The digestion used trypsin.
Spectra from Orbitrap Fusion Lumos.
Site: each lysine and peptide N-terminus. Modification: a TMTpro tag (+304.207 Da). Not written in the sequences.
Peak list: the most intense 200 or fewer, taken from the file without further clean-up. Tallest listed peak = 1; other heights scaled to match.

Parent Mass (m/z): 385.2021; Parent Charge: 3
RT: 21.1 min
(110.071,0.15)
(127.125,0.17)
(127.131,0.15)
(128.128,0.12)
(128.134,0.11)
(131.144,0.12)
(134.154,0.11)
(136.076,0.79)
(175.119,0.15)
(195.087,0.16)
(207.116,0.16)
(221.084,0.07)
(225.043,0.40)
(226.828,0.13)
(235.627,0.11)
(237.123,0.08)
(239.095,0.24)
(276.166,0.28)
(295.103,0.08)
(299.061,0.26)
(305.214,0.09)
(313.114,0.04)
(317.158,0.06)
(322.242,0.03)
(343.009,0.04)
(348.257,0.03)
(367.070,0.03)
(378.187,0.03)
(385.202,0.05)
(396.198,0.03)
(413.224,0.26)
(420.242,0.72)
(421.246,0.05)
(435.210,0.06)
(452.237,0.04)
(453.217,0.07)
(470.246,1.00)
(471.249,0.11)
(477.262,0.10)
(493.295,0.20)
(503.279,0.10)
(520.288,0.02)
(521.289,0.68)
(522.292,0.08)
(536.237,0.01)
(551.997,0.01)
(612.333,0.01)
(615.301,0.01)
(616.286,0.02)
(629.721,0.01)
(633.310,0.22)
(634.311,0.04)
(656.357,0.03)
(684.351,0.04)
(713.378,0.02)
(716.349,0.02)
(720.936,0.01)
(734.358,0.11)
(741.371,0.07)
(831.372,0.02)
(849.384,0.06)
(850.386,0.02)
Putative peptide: DTYGHTR
Assignment confidence: near certain
PTMs: only the fixed ones
Formula: C43[13C]7H77N13[15N]2O16
Calculated mass: 1152.5848 Da
Precursor error: -0.3 ppm
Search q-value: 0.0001
Precursor neutral mass: 1152.584 Da
Order not shown by the fragments: none
Annotation:
Imm-H 110.071
reporter 127.125
reporter 127.131
reporter 128.128
reporter 128.134
reporter 131.144
reporter 134.154
Imm-Y 136.076
y1 175.119
int(GH) 195.087
y3^2+ 207.116
y4^2+ 235.627
y2 276.166
intact tag 305.214
y5^2+ 317.158
precursor^3+ 385.202
y3-NH3 396.198
y3 413.224
b1 420.242
b1 isotope 421.246
y4-H2O 452.237
y4-NH3 453.217
y4 470.246
y4 isotope 471.249
a2 493.295
b2-H2O 503.279
b2 521.289
b2 isotope 522.292
y5-H2O 615.301
y5-NH3 616.286
y5 633.310
y5 isotope 634.311
a3 656.357
b3 684.351
a4 713.378
y6-H2O 716.349
y6 734.358
b4 741.371